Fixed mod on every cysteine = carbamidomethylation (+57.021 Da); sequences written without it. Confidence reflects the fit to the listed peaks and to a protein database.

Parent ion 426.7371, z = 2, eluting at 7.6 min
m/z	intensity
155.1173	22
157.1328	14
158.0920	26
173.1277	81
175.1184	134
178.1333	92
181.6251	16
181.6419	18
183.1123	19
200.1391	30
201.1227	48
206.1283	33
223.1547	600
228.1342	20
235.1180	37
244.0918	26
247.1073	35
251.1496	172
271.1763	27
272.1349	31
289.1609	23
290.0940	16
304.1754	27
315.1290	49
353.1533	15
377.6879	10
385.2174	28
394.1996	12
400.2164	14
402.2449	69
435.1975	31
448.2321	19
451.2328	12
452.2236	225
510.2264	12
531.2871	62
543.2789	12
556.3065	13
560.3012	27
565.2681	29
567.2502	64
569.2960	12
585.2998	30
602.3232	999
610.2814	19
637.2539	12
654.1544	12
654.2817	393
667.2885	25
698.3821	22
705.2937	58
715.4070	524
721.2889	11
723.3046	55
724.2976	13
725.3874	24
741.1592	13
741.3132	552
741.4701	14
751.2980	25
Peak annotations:
y(1)+: 175.1184
y(3)+: 402.2449
y(4)+: 531.2871
y(5)+: 602.3232
y(6)+: 715.4070
b(2)+: 251.1496
b(4)+: 451.2328
b(5)+: 565.2681
y(1)-NH3+: 158.0920
y(2)-NH3+: 271.1763
y(3)-NH3+: 385.2174
y(5)-NH3+: 585.2998
y(6)-NH3+: 698.3821
b(3)-H2O+: 304.1754
a(2)+: 223.1547
int. NI-CO: 200.1391
int. NI: 228.1342
int. EN: 244.0918
int. AEN: 315.1290
Peptide call: HIAENIR, 99%
Mods: none
Formula: C36H61N13O11
Calculated monoisotopic mass: 851.4613 Da
Mass error: -2.0 ppm
Explained intensity: 57%
From protein: V-type proton ATPase subunit F (VMA7, P39111)
Position in protein: 72-78
Species: Saccharomyces cerevisiae
Neutral mass: 851.460 Da
Specificity: one end was not made by the enzyme

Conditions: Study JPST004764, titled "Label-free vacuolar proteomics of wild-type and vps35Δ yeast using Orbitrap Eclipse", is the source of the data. This one is from Saccharomyces cerevisiae. Digestion: trypsin. Run on Orbitrap Eclipse, fragmented with HCD.